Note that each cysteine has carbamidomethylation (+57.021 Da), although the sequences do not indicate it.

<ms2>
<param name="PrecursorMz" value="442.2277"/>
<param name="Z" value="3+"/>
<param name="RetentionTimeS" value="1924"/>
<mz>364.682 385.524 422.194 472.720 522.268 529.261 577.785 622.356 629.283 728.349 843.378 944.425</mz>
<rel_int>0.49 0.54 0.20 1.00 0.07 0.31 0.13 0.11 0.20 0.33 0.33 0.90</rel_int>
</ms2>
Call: GLPITDVD(-h2o)HYGR
Estimated confidence: probable, 85%
Runners-up: something unlisted (outside chance, 15%)
Modified residues: dehydration on D8
Monoisotopic mass: 1323.6571 Da
Matched intensity: 96%
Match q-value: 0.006
Precursor neutral mass: 1323.661 Da
Residues whose order the peaks leave open: G1-L2, D8-R12
What each peak is:
mz,ion
629.283,y5
728.349,y6 +V
364.682,y6 2+
843.378,y7 +D
422.194,y7 2+
944.425,y8 +T
472.720,y8 2+
529.261,y9 2+ +I
577.785,y10 2+ +P
385.524,y10 3+

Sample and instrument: The biological source of the sample is Arabidopsis thaliana. Conditions of this sample: strain: Col-0; time: 2.5 weeks growth; medium: soil, 16 hour photoperiod. The proteins were cleaved with trypsin. For these measurements the instrument was Q Exactive.